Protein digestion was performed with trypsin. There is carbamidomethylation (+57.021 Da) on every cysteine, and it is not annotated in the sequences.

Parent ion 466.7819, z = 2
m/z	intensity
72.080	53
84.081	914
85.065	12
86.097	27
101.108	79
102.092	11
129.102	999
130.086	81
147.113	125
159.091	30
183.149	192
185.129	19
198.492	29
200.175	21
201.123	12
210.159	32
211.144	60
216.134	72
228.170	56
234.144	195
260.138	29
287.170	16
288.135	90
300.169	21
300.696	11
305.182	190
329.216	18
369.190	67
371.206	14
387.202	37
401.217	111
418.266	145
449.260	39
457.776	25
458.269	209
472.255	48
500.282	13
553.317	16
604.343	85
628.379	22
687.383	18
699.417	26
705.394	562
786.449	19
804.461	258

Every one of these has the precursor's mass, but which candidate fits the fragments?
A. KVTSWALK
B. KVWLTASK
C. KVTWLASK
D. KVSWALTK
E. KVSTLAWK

C, namely KVTWLASK. Matched b and y ions by option: 7 for A, 9 for B, 12 for C, 5 for D and 5 for E.

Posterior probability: 99%
Ions assigned: y1 147.113, y2 234.144, y3 305.182, y4 418.266, y5 604.343, y6 705.394, y7 804.461, b2 228.170, b3 329.216, b5 628.379, b6 699.417, b7 786.449, y1-H2O 129.102, y1-NH3 130.086, y2-H2O 216.134, y3-H2O 287.170, y4-NH3++ 201.123, y6-H2O 687.383, b2-H2O 210.159, b2-NH3 211.144, a1 101.108, a2 200.175, precursor-H2O++ 457.776, precursor-NH3++ 458.269, int(LA) 185.129, int(TW-CO) 260.138, int(TW) 288.135, int(WL) 300.169, int(VTW-H2O) 369.190, int(WLA) 371.206, int(VTW) 387.202, int(TWL) 401.217, int(TWLA) 472.255, int(VTWL) 500.282, immonium V 72.080, immonium K-NH3 84.081, immonium L/I 86.097, immonium W 159.091